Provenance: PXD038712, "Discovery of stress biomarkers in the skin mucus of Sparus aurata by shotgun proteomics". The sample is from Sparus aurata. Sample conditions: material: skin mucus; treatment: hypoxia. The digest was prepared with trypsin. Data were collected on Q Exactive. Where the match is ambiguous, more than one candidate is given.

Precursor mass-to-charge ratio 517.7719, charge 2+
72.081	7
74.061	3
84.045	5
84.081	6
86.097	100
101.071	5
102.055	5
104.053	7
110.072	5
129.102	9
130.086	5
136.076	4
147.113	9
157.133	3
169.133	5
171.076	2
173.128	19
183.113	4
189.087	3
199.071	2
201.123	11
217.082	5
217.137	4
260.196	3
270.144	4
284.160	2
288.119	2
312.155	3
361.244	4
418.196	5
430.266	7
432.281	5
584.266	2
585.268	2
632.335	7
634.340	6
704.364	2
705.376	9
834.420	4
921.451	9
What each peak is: y1 at 147.113; y2 at 260.196; y3 at 361.244; y4 at 432.281; y6 at 634.340; y7 at 705.376; y8 at 834.420; y9 at 921.451; b2 at 201.123; y1-H2O at 129.102; y1-NH3 at 130.086; b2-H2O at 183.113; b3-H2O at 312.155; a2 at 173.128; internal SE-CO at 189.087; internal SE-H2O at 199.071; internal SE at 217.082; internal SEA at 288.119; imm T at 74.061; imm E-H2O at 84.045; imm K-NH3 at 84.081; imm L/I at 86.097; imm E at 102.055
Putative peptide: ISEASDATLK
Confidence: confident
Modified residues: none | Chemical formula: C43H75N11O18 | Error: +0.1 ppm | Matched intensity: 76% | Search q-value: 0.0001 | Taxon: Sparus aurata | Precursor neutral mass: 1033.529 Da | Residues the ladder does not order: S5-D6